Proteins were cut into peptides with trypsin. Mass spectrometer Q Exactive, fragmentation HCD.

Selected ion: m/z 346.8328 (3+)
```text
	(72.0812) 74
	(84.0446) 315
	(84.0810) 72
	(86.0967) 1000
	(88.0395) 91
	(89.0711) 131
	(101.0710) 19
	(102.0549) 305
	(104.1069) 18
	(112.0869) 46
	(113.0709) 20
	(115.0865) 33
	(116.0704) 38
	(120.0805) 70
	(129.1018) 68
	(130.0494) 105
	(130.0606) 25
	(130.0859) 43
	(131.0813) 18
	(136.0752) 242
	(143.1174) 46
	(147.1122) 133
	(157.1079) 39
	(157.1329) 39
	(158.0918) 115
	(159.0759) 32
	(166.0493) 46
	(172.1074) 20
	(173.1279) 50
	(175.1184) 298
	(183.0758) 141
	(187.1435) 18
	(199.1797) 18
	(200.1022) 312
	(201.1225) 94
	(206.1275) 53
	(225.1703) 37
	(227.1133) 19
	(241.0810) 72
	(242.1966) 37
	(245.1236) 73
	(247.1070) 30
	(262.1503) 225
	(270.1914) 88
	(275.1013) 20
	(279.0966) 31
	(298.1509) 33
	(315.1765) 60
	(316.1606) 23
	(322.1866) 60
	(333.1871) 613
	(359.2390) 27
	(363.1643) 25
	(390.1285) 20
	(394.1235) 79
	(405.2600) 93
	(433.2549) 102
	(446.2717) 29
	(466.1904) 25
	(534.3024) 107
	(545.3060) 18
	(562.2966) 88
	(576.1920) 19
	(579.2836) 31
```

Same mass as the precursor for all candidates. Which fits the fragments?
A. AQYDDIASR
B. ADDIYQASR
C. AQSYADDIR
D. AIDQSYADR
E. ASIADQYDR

Answer A: AQYDDIASR. b and y ion matches: 6 for A, 3 for B, 2 for C, 1 for D and 2 for E.

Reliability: secure, 99%
Ions assigned:
84.0446: immonium Q-NH3
86.0967: immonium L/I
88.0395: immonium D
101.0710: immonium Q
112.0869: immonium R-NH3
131.0813: AS-CO internal
136.0752: immonium Y
157.1079: y(1)-H2O
158.0918: y(1)-NH3
159.0759: AS internal
172.1074: a(2)
175.1184: y(1)
183.0758: b(2)-NH3
200.1022: b(2)
245.1236: y(2)-NH3
262.1503: y(2)
279.0966: YD internal
315.1765: y(3)-H2O
316.1606: y(3)-NH3
333.1871: y(3)
363.1643: b(3)
394.1235: YDD internal
446.2717: y(4)
576.1920: b(5)-NH3